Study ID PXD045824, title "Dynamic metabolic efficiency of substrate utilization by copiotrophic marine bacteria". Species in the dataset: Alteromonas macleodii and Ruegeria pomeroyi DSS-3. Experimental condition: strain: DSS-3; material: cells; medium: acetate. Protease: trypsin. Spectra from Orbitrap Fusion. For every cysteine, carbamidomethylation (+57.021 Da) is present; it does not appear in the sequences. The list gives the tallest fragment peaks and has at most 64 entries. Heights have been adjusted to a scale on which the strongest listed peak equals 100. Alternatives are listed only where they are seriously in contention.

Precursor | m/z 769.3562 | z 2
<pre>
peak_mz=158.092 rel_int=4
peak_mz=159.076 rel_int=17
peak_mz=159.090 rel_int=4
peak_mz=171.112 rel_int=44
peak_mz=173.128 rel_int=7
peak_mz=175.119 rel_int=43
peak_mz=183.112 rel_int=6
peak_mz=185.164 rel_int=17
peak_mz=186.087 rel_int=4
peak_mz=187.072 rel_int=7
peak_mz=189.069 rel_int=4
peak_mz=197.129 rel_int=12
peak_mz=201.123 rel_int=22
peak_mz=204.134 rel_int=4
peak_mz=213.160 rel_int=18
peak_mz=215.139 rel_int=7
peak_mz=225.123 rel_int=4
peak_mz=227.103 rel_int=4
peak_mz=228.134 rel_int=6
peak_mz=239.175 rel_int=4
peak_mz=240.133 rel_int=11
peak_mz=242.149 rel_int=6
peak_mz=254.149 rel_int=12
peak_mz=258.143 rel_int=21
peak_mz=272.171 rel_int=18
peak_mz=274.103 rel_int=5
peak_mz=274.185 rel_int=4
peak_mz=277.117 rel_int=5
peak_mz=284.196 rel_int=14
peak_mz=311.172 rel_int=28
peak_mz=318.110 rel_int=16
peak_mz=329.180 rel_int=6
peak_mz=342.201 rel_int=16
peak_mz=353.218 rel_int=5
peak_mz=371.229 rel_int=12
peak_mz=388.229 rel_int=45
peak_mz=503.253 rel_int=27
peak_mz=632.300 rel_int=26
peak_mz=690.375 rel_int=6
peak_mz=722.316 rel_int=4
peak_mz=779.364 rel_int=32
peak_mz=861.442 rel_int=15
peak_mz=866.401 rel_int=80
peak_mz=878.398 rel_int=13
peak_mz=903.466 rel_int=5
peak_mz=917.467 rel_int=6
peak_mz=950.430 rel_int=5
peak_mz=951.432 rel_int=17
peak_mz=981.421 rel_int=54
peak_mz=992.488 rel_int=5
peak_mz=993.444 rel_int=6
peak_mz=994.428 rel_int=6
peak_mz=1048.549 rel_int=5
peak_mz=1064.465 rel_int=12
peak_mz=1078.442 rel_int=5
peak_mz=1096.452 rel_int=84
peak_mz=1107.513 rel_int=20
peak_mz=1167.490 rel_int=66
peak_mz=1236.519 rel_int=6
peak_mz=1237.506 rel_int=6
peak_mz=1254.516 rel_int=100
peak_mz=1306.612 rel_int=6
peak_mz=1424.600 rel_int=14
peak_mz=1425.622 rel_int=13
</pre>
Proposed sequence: LGLSADDSFEDNVR
Probability: 0.99
Molecular formula: C64H100N18O26
Calculated monoisotopic mass: 1536.7056 Da
Mass error: -5.0 ppm
Explained intensity: 70%
Bond coverage: 13 of 13
Taxon: Ruegeria pomeroyi
Stretches of unproven order: none
Peak labels:
158.09	y1-NH3+
159.08	internal SA
171.11	b2+
173.13	internal LS-CO
175.12	y1+
183.11	internal LS-H2O
187.07	internal AD
201.12	internal LS
240.13	internal GLS-H2O
258.14	internal GLS
274.10	internal SAD
274.19	y2+
277.12	internal FE
284.20	b3+
329.18	internal GLSA
353.22	b4-H2O+
371.23	b4+
388.23	y3+
503.25	y4+
632.30	y5+
779.36	y6+
866.40	y7+
981.42	y8+
1078.44	y9-H2O+
1096.45	y9+
1167.49	y10+
1236.52	y11-H2O+
1237.51	y11-NH3+
1254.52	y11+
1424.60	y13+